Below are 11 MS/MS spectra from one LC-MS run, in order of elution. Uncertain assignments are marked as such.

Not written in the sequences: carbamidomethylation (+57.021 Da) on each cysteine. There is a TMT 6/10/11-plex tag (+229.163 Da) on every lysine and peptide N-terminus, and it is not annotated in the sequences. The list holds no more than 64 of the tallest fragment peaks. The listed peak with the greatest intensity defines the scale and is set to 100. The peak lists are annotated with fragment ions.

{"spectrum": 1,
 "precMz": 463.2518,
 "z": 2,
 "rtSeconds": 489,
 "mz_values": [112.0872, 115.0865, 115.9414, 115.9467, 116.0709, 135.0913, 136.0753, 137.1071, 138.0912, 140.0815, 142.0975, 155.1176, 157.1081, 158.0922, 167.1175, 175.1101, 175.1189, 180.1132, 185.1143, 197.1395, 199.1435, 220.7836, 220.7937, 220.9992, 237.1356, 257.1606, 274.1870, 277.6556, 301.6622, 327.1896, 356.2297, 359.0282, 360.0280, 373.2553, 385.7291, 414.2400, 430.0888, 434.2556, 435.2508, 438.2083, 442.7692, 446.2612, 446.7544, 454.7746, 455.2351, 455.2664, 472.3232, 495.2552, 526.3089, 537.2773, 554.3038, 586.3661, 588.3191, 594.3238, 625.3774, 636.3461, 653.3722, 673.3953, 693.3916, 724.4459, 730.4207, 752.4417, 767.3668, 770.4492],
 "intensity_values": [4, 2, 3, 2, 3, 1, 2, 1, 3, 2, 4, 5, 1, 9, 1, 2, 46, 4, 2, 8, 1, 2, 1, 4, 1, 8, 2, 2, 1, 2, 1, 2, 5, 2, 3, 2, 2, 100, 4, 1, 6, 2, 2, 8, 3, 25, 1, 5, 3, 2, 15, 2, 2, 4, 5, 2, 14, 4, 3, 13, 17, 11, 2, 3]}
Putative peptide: unknown

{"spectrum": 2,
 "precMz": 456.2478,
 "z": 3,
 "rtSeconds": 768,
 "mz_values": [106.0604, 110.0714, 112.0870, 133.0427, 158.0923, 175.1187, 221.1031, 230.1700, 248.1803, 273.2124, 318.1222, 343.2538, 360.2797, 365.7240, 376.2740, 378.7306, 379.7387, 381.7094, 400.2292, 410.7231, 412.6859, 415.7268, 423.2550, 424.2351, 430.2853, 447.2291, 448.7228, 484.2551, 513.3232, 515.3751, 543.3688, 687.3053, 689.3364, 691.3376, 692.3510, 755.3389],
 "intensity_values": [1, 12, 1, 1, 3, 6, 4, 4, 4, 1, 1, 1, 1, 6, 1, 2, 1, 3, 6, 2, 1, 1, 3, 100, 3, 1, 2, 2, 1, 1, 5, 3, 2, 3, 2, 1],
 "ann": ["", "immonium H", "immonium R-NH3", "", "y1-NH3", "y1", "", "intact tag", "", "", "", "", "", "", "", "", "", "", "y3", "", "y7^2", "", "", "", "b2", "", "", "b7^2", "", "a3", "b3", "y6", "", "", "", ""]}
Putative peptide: VTIHGDDPQR (moderate, 80%); else something else (very weak, 20%)

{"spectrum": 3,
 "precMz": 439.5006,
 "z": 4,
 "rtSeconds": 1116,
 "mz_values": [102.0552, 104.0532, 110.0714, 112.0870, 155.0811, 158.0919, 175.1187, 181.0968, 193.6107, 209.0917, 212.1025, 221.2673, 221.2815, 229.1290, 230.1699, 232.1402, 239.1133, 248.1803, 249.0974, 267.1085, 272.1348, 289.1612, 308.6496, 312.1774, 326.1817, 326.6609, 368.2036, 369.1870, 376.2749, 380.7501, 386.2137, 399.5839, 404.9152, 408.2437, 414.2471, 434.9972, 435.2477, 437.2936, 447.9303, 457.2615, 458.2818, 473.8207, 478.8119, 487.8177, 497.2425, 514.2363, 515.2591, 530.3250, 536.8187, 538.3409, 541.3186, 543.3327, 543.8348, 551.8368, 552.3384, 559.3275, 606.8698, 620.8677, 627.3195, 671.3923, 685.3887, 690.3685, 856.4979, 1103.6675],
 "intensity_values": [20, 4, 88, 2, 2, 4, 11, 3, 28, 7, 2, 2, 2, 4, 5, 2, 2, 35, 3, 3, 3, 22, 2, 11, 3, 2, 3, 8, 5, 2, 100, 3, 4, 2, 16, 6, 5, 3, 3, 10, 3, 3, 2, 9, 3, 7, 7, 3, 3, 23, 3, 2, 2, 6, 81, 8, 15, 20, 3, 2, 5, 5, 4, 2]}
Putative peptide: no confident match

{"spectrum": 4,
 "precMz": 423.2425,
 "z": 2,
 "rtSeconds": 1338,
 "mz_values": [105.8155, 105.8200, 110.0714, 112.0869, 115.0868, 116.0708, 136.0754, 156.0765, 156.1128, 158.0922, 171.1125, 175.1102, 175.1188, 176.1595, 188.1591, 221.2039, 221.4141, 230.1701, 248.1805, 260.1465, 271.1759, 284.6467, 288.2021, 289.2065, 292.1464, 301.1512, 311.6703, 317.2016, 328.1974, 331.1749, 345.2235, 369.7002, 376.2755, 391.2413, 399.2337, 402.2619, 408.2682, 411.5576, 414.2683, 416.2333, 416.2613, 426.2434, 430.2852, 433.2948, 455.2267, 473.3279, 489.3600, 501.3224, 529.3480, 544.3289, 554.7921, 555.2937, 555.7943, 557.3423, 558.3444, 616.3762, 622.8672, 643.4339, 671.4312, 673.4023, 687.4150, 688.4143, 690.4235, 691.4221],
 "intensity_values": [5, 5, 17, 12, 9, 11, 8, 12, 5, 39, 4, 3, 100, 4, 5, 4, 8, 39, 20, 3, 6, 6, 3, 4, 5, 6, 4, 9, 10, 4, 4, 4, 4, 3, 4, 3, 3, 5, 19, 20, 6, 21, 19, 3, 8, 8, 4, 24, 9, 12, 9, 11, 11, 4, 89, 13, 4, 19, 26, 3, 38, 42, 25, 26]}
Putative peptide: unknown

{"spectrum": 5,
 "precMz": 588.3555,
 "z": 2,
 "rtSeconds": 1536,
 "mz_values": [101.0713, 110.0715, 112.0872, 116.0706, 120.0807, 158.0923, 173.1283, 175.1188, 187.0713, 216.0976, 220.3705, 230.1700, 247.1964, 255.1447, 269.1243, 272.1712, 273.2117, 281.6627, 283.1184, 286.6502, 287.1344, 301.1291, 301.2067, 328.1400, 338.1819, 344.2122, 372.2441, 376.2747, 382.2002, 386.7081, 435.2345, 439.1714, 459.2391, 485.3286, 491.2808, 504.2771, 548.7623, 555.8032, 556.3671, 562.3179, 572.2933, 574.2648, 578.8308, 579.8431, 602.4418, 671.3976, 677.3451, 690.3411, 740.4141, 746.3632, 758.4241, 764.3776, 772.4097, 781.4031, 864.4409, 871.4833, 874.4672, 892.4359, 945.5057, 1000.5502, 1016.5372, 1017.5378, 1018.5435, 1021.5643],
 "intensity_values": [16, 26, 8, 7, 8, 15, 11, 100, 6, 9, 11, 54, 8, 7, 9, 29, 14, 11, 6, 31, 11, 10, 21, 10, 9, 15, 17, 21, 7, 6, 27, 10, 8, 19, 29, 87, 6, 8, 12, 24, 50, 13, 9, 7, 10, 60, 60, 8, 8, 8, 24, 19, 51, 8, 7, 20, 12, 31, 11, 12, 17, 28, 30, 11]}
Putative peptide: no reliable match
A peptide near this m/z would explain some peaks: NFADSQVTVHYPR [z=3] - 175.1188: y1; 272.1712: y2; 435.2345: y3; 491.2808: b2; 562.3179: b3; 572.2933: y4; 677.3451: b4; 764.3776: b5; 772.4097: y6; 871.4833: y7; 892.4359: b6

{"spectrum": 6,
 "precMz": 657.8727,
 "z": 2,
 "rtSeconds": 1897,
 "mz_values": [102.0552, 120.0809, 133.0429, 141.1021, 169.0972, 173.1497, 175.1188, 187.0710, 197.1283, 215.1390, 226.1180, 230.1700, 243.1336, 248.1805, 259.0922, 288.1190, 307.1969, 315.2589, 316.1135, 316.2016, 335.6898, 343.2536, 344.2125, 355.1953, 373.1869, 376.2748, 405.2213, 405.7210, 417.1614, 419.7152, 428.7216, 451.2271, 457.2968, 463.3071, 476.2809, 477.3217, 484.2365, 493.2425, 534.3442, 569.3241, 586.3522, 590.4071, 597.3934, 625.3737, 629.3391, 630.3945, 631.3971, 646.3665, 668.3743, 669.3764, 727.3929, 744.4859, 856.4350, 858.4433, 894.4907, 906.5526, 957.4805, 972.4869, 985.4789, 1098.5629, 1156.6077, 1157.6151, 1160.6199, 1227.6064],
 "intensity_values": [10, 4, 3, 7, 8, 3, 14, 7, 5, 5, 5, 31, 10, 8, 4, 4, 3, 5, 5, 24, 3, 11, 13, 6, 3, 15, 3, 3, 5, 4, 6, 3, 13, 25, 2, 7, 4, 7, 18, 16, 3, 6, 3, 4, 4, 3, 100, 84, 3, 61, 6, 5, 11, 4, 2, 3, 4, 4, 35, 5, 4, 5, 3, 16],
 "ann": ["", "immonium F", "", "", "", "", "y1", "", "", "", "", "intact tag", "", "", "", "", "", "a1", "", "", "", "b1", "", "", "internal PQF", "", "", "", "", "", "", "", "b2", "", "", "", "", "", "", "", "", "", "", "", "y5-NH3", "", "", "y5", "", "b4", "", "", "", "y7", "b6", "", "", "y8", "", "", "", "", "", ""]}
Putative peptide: LNPDPQFVR (moderate, 70%); else something else (very weak, 30%)

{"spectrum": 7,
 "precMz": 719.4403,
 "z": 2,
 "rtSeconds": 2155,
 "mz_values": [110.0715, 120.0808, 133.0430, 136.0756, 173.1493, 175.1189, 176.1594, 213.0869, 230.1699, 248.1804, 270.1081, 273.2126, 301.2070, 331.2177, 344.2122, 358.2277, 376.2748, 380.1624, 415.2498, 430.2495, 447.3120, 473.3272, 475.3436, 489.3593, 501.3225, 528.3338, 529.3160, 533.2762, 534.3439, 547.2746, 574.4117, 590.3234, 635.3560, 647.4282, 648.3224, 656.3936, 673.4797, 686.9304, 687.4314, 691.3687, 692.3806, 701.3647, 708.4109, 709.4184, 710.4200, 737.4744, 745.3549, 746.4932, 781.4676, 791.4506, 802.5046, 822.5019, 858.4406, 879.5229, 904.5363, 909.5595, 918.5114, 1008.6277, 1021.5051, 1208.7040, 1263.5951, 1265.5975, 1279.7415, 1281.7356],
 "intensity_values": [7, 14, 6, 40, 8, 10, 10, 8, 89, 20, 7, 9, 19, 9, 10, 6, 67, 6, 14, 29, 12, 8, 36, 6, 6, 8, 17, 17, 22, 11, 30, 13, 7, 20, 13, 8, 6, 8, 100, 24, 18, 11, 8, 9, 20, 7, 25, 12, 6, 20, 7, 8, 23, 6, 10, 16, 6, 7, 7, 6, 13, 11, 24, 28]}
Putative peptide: no peptide assigned
A peptide near this m/z would explain some peaks: TSDPDIYAGGDCVVVK [z=3] - 376.2748: y1; 475.3436: y2; 533.2762: b3; 574.4117: y3; 673.4797: y4; 745.3549: b5; 858.4406: b6; 1021.5051: b7

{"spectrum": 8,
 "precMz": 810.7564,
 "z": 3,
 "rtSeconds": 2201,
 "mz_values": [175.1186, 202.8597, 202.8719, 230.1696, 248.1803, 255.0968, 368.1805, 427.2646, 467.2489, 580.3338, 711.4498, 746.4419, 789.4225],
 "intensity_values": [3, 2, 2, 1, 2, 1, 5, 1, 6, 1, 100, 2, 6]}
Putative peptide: none found

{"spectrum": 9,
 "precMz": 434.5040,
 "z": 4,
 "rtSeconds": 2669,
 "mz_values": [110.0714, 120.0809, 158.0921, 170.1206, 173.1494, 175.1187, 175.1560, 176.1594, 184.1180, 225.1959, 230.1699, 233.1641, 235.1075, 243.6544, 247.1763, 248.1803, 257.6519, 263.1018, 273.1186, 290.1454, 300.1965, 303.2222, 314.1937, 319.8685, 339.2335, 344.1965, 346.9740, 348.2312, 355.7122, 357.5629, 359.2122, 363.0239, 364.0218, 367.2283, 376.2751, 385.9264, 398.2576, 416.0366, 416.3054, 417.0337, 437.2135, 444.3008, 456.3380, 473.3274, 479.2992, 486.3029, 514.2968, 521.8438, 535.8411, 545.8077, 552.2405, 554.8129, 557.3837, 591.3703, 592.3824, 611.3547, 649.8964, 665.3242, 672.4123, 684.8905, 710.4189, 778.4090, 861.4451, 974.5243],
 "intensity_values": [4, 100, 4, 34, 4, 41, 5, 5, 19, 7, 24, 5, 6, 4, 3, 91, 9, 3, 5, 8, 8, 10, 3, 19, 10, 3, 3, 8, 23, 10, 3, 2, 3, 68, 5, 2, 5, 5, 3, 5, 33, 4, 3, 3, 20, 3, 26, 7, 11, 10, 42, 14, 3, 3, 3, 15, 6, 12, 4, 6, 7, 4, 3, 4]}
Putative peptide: no peptide assigned

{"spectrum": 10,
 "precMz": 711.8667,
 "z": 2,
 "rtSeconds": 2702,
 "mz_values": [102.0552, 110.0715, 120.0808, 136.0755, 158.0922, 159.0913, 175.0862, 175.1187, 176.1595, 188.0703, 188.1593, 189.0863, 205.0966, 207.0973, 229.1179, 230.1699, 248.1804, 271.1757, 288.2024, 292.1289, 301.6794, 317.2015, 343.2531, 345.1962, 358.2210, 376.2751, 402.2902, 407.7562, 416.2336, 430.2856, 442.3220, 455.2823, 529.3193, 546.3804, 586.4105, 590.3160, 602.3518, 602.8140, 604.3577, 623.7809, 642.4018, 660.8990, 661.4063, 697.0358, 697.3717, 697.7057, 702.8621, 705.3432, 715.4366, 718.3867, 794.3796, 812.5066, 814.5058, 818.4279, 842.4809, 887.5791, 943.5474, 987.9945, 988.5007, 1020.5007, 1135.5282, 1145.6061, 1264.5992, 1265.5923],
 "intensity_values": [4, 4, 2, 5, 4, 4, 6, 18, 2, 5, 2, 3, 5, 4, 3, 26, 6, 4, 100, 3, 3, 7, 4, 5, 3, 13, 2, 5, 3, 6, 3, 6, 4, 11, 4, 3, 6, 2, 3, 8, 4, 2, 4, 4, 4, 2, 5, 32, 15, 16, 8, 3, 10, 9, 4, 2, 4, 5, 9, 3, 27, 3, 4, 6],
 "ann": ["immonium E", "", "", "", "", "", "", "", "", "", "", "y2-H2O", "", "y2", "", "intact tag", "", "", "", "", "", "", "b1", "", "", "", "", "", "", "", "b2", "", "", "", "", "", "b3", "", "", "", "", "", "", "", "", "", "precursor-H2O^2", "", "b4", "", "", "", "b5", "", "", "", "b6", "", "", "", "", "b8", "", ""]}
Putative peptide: IVCLVESDATS (strong, 85%); else something else (very weak, 15%)

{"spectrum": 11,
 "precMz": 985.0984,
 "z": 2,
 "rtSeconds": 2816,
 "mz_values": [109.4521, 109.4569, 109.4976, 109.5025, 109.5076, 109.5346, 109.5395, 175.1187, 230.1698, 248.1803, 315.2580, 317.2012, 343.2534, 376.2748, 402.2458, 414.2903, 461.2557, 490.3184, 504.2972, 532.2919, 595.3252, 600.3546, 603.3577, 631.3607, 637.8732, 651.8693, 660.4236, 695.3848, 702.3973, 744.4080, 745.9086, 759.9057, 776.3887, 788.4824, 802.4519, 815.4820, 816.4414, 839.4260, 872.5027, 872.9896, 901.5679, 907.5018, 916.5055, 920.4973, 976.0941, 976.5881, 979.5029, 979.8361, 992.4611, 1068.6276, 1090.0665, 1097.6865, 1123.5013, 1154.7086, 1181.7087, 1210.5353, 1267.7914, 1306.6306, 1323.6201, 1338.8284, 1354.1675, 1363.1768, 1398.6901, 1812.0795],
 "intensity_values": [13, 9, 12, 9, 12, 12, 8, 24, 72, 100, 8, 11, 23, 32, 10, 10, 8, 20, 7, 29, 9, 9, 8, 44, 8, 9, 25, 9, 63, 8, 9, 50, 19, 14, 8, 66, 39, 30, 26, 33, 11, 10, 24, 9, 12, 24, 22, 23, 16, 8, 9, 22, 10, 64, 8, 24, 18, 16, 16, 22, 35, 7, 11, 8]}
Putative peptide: no peptide assigned

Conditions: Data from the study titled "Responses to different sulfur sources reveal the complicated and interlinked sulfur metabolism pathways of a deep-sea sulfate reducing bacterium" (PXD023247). Material from Oceanidesulfovibrio marinus was analysed. The sample: run type: fraction series; strain: CS1; material: cells. Enzymatic digestion was performed using trypsin. The instrument in this experiment was Q Exactive Plus; ions were fragmented by HCD.